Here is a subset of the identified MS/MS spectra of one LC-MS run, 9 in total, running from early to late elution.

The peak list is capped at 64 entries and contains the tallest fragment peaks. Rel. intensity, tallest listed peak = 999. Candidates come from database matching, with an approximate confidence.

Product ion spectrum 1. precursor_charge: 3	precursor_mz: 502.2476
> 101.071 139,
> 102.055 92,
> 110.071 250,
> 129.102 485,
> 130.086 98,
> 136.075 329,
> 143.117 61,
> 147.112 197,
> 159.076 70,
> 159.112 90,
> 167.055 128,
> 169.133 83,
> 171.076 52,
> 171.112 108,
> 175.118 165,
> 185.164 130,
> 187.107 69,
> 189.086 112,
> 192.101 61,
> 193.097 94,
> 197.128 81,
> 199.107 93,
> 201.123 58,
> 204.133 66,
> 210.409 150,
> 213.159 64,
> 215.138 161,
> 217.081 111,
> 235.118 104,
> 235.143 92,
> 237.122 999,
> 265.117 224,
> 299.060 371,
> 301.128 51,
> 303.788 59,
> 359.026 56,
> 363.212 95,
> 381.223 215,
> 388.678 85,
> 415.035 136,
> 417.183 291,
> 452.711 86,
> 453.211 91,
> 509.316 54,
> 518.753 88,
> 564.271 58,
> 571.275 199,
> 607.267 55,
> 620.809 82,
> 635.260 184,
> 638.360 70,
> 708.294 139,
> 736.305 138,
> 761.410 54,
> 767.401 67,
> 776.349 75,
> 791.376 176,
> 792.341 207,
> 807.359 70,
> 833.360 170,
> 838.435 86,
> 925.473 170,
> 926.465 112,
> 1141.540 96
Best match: TYVSESAEEKPHK (near certain, 99%)
Mods: none | Mass error: +0.3 ppm | Matched intensity: 44%
Ion assignments: 237.122: a2 | 129.102: y1-H2O | 136.075: Imm-Y | 110.071: Imm-H | 265.117: b2 | 381.223: y3 | 571.275: y10 2+ | 147.112: y1 | 925.473: y8 | 130.086: y1-NH3 | 1141.540: y10 | 363.212: y3-H2O | 102.055: Imm-E | 518.753: y9-H2O 2+ | 838.435: y7 | 620.809: y11 2+ | 638.360: y5 | 767.401: y6 | 509.316: y4

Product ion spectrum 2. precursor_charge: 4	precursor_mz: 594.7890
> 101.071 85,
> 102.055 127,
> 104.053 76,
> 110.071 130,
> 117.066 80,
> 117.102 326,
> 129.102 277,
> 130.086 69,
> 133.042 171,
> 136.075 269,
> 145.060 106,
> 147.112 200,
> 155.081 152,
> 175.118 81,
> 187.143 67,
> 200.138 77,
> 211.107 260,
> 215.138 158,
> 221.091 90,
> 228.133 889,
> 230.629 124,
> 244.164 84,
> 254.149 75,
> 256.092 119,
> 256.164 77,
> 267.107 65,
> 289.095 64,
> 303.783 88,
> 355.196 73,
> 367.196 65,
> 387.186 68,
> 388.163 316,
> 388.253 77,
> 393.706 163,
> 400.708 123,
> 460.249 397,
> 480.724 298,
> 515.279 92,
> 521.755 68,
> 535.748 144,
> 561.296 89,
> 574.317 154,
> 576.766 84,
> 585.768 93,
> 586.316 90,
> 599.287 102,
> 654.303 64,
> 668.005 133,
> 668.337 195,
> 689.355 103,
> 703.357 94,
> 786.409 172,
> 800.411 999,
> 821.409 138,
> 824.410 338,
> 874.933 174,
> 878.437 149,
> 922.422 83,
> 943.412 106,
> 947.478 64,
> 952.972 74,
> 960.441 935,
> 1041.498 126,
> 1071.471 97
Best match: GSETPGVTPHRPGSETPGATPSTR (very likely, 90%)
Mods: none | Mass error: -8.3 ppm | Matched intensity: 26%
Ion assignments: 460.249: y4 | 824.410: y16 2+ | 668.337: y20 3+ iso1 | 874.933: y17 2+ | 786.409: y8 | 393.706: y8 2+ | 668.005: y20 3+ | 110.071: Imm-H | 102.055: Imm-E | 230.629: y4 2+ | 256.092: b3-H2O | 145.060: b2 | 689.355: y7 | 561.296: y5 | 175.118: y1 | 117.066: a2 | 254.149: int(PGV) | 952.972: y19 2+ | 355.196: int(TPGV) | 387.186: int(TPST)

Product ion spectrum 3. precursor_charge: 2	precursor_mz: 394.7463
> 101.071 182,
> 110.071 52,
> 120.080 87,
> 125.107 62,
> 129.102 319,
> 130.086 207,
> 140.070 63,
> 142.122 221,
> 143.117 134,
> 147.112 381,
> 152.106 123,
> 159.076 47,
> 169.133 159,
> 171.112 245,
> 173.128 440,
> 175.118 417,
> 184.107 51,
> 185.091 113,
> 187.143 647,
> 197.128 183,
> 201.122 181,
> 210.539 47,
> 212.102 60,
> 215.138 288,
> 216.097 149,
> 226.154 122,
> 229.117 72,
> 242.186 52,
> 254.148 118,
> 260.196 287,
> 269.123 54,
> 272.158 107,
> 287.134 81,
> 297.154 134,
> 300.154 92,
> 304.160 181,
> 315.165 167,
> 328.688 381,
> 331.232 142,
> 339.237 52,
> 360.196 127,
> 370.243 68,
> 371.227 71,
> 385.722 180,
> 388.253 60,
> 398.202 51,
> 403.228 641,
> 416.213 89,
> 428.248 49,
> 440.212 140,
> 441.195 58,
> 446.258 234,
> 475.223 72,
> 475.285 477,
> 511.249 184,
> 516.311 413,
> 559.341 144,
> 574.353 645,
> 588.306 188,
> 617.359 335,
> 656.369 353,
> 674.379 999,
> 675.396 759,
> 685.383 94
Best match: LTVSQIK (near certain, 99%)
Mods: none | Mass error: -2.9 ppm | Matched intensity: 38%
Ion assignments: 675.396: y6 | 187.143: a2 | 574.353: y5 | 475.285: y4 | 147.112: y1 | 129.102: y1-H2O | 215.138: b2 | 260.196: y2 | 130.086: y1-NH3 | 197.128: b2-H2O | 101.071: Imm-Q | 315.165: int(VSQ) | 297.154: int(VSQ-H2O) | 416.213: int(TVSQ) | 371.227: y3-NH3 | 370.243: y3-H2O | 388.253: y3 | 242.186: y2-H2O | 428.248: int(VSQI)

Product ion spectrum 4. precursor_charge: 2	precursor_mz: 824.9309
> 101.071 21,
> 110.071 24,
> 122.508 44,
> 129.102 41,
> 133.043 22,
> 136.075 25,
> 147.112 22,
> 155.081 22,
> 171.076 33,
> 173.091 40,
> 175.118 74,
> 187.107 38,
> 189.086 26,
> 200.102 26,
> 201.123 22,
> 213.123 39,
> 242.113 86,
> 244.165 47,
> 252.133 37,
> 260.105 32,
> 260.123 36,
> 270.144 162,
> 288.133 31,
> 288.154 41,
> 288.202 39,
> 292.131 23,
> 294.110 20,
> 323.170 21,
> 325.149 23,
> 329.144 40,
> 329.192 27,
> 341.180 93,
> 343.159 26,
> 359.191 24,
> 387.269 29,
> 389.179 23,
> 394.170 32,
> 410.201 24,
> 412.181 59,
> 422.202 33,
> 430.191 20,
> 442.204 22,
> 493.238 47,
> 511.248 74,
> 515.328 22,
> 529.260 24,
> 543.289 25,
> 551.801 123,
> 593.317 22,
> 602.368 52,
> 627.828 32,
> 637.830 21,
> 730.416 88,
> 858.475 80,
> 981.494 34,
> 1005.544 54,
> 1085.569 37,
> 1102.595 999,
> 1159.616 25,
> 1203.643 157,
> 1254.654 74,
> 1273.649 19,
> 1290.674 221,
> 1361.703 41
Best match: VSTASTPFQQSQVIR (near certain, 99%)
Mods: none | Mass error: -6.5 ppm | Matched intensity: 70%
Ion assignments: 1102.595: y9 | 1290.674: y11 | 270.144: b3-H2O | 1203.643: y10 | 551.801: y9 2+ | 341.180: b4-H2O | 730.416: y6 | 242.113: int(STA-H2O) | 858.475: y7 | 175.118: y1 | 1005.544: y8 | 288.154: b3 | 1361.703: y12 | 173.091: int(TA) | 288.202: y2 | 187.107: b2 | 1085.569: y9-NH3 | 260.123: int(STA) | 171.076: int(ST-H2O) | 387.269: y3 | 189.086: int(ST) | 543.289: y9-NH3 2+ | 529.260: b6-H2O | 359.191: b4 | 515.328: y4 | 593.317: y10-H2O 2+ | 155.081: int(TA-H2O) | 101.071: Imm-Q | 1273.649: y11-NH3

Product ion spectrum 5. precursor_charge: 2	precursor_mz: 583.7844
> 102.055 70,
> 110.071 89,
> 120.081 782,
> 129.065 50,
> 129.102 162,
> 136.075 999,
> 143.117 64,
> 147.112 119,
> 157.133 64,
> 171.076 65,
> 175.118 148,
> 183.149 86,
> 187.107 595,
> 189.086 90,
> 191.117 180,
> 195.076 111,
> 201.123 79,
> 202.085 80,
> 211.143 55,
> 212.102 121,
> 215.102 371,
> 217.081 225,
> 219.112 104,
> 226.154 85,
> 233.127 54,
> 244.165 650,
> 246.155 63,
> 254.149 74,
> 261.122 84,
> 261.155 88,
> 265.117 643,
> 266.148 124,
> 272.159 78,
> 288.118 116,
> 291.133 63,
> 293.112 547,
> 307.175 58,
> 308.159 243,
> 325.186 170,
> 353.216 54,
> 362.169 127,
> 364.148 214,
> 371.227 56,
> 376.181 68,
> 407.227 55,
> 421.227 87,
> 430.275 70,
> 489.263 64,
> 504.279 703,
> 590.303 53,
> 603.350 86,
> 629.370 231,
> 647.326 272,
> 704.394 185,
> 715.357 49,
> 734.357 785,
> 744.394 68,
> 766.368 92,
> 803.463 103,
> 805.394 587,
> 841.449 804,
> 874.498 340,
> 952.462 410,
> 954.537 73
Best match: DVFASGC[+57.0215]AIAR (near certain, 99%)
Mods: carbamidomethylation on C7 | Mass error: -0.6 ppm | Matched intensity: 32%
Ion assignments: 734.357: y7 | 120.081: Imm-F | 187.107: a2 | 805.394: y8 | 952.462: y9 | 215.102: b2 | 647.326: y6 | 175.118: y1 | 362.169: b3 | 430.275: y4 | 246.155: y2 | 590.303: y5
Probable co-eluting peptide: NPLPDVQNIR, 2+, precursor 583.32. Ions: 212.102: b2 | 325.186: b3 | 629.370: y5 | 744.394: y6 | 841.449: y7 | 954.537: y8

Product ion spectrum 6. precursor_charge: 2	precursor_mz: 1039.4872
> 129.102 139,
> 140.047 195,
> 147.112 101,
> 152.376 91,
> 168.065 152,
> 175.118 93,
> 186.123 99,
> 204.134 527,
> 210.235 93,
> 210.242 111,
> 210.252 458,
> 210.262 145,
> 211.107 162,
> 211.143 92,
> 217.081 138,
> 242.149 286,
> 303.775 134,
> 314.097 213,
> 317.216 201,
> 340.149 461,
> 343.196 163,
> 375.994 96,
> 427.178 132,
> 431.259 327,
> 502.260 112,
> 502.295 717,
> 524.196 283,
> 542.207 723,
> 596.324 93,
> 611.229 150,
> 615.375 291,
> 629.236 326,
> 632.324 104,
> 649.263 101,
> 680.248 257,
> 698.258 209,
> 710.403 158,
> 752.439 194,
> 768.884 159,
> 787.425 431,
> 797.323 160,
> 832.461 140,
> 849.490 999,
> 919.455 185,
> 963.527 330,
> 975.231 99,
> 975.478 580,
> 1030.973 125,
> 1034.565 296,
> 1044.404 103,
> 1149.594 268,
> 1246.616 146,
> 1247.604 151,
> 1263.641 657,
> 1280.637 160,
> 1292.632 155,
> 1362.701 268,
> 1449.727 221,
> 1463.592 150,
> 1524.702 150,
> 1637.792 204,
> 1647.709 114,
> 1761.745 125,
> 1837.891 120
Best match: [-17.0265]-QVESDSSVNDANPHIANIGK (near certain, 99%)
Mods: cyclisation to pyroglutamate on the N-terminus | Mass error: -5.5 ppm | Matched intensity: 64%
Ion assignments: 849.490: y8 | 542.207: b5 | 502.295: y5 | 1263.641: y12 | 204.134: y2 | 340.149: b3 | 963.527: y9 | 431.259: y4 | 629.236: b6 | 1034.565: y10 | 615.375: y6 | 524.196: b5-H2O | 1362.701: y13 | 1149.594: y11 | 1449.727: y14 | 698.258: b7-H2O | 317.216: y3 | 752.439: y7 | 211.107: b2 | 797.323: b8-H2O | 768.884: y15 2+ | 1463.592: b14 | 611.229: b6-H2O | 1246.616: y12-NH3 | 832.461: y8-NH3 | 129.102: y1-H2O | 217.081: int(ES) | 427.178: b4 | 1030.973: precursor-NH3 2+ | 1761.745: b17 | 1647.709: b16 | 632.324: y12 2+ | 1044.404: b10 | 147.112: y1 | 186.123: y2-H2O
Probable co-eluting peptide: LQTVLDESYKDPTNLQSK, 2+, precursor 1040.03. Ions: 242.149: b2 | 343.196: b3 | 787.425: y7 | 1280.637: y11 | 1292.632: b11 | 1524.702: y13 | 1637.792: y14

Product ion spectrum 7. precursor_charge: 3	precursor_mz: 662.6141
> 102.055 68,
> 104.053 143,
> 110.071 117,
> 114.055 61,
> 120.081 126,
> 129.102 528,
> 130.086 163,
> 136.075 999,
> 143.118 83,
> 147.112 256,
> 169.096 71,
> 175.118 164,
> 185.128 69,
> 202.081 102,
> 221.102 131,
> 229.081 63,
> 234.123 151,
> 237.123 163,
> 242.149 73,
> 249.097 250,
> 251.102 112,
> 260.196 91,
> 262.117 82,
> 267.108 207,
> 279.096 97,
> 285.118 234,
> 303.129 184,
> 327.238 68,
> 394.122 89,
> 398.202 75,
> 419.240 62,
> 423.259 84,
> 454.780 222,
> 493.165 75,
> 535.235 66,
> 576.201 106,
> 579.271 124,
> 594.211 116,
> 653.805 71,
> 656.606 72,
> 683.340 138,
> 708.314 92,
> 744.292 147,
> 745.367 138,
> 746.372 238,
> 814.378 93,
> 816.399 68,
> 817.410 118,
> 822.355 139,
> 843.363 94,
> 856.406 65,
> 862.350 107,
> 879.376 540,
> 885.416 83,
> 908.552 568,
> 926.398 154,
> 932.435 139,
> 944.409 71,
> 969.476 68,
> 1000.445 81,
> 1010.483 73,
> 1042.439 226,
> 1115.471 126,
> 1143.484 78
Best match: EHEDTMKDDAMMEYLK (near certain, 99%)
Mods: none | Mass error: -0.6 ppm | Matched intensity: 38%
Ion assignments: 136.075: Imm-Y | 129.102: y1-H2O | 147.112: y1 | 249.097: b2-H2O | 267.108: b2 | 130.086: y1-NH3 | 104.053: Imm-M | 683.340: y5 | 1115.471: y9 | 110.071: Imm-H | 594.211: b5-H2O | 814.378: y6 | 260.196: y2 | 423.259: y3 | 885.416: y7 | 1000.445: y8 | 493.165: b4-H2O | 656.606: precursor-H2O 3+ | 102.055: a1

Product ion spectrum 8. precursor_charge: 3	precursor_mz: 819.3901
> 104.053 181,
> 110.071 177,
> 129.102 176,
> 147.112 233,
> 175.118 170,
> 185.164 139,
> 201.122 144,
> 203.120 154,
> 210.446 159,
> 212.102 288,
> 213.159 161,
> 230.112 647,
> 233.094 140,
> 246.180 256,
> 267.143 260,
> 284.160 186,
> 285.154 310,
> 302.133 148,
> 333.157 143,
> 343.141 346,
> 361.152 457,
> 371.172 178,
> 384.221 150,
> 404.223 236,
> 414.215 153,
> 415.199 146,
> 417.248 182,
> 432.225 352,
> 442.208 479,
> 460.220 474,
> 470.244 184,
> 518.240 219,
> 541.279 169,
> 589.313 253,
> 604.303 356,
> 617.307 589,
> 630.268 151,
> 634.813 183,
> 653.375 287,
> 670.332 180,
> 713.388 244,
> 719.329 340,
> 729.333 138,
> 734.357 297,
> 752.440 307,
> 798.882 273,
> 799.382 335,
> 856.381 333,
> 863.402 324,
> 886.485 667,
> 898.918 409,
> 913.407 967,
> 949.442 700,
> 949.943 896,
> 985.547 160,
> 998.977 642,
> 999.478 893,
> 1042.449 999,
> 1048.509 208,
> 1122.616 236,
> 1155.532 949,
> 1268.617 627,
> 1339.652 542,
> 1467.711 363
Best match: AGTMVVTAEEGAALLEGHDAEAGTR (near certain, 99%)
Mods: none | Mass error: -6.7 ppm | Matched intensity: 71%
Ion assignments: 1042.449: y10 | 913.407: y9 | 1155.532: y11 | 949.943: y19 2+ iso1 | 999.478: y20 2+ iso1 | 949.442: y19 2+ | 230.112: b3 | 998.977: y20 2+ | 1268.617: y12 | 1339.652: y13 | 442.208: b5-H2O | 460.220: b5 | 361.152: b4 | 898.918: y18 2+ | 1467.711: y15 | 604.303: y6 | 432.225: a5 | 343.141: b4-H2O | 719.329: y7 | 799.382: y16 2+ iso1 | 856.381: y8 | 863.402: y17 2+ | 734.357: y15 2+ | 212.102: b3-H2O | 798.882: y16 2+ | 404.223: y4 | 1048.509: y21 2+ | 634.813: y12 2+ | 104.053: Imm-M | 670.332: y13 2+ | 110.071: Imm-H | 175.118: y1 | 541.279: b6-H2O | 302.133: int(TAE) | 201.122: int(VT) | 333.157: a4 | 233.094: int(TM)

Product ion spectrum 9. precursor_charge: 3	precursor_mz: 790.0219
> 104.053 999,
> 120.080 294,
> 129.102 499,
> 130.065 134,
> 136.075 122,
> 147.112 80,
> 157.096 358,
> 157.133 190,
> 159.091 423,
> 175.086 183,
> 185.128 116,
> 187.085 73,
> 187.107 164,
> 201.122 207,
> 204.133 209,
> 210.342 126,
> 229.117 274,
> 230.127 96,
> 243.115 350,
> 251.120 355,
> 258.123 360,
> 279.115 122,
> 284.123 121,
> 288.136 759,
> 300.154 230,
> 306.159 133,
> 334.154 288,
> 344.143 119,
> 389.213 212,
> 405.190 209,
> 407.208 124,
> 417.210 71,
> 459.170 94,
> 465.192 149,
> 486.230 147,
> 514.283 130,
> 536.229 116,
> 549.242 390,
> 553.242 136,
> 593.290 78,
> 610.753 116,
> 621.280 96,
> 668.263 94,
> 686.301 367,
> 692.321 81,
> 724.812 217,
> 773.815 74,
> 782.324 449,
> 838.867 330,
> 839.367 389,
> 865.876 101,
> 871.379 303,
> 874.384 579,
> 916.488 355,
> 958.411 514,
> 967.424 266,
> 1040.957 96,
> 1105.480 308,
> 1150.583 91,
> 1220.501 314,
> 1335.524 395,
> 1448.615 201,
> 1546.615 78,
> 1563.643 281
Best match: GVMFWAIDLDDFSGQHC[+57.0215]GQGK (near certain, 99%)
Mods: carbamidomethylation on C17 | Mass error: +1.1 ppm | Matched intensity: 88%
Ion assignments: 104.053: Imm-M | 288.136: b3 | 874.384: y16 2+ | 958.411: y9 | 129.102: a2 | 782.324: y14 2+ | 159.091: Imm-W | 1335.524: y12 | 549.242: y5 | 839.367: y15 2+ iso1 | 686.301: y6 | 258.123: int(WA) | 157.096: b2 | 251.120: int(MF-CO) | 838.867: y15 2+ | 1220.501: y11 | 1105.480: y10 | 871.379: y8 | 120.080: Imm-F | 334.154: int(FW) | 1563.643: y14 | 229.117: int(ID) | 967.424: y17 2+ | 300.154: int(AID) | 724.812: y13 2+ | 389.213: y4 | 204.133: y2 | 405.190: int(FWA) | 201.122: int(ID-CO) | 1448.615: y13 | 157.133: int(AI-CO) | 187.107: y2-NH3 | 465.192: int(MFW) | 486.230: int(WAID) | 553.242: y10 2+ | 306.159: int(FW-CO) | 279.115: int(MF) | 344.143: int(DLD) | 610.753: y11 2+ | 185.128: int(AI) | 536.229: int(MFWA) | 865.876: y16-NH3 2+ | 230.127: int(WA-CO) | 621.280: b5 | 1040.957: y18 2+ | 668.263: y12 2+ | 459.170: int(DLDD) | 692.321: b6 | 147.112: y1 | 593.290: a5 | 1546.615: y14-NH3 | 773.815: y14-NH3 2+

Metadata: The sample material stems from Actinia fragacea. The sample: extract: SDT buffer protein extract, trypsin digest. The proteins had been digested by trypsin. MS/MS on Q Exactive HF, fragmentation by HCD.